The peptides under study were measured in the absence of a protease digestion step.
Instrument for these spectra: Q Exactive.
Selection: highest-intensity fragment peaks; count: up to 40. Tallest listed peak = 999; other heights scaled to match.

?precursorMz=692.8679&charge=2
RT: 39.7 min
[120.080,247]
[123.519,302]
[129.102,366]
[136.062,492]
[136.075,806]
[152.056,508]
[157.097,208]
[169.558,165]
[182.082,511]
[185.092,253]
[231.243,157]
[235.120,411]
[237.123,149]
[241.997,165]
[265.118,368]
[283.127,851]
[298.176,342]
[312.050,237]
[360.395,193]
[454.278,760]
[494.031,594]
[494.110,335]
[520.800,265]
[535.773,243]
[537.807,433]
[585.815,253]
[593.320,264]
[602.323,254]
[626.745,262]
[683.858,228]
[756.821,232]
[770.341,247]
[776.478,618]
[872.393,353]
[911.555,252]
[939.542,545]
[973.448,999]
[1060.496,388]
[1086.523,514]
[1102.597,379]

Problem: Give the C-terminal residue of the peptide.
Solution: Tyrosine (Y).

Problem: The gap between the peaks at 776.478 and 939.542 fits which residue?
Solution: Between the peaks lies a gap of 163.064, matching tyrosine (Y), for which the residue mass is 163.063.

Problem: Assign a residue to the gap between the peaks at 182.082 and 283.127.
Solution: Spacing 101.045 -> threonine (T), residue mass 101.048.

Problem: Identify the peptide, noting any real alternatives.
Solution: SPIRPPKYYTY
Confidence in the match: 99%

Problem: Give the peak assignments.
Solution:
283.13 → y2
136.08 → imm Y
454.28 → b4
776.48 → b7
939.54 → b8
182.08 → y1
1102.60 → b9
265.12 → y2-H2O
298.18 → b3
593.32 → b10-H2O++
185.09 → b2
535.77 → y8-NH3++
683.86 → prec-H2O++
157.10 → a2

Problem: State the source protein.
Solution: Prolyl endopeptidase-like (PREPL, Q4J6C6), residues 410 to 420.

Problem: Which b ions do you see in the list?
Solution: b2, b3, b4, b7, b8 and b9.

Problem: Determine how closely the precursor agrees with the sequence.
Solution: Referenced to the computed m/z of 692.8666, the error is +1.8 ppm.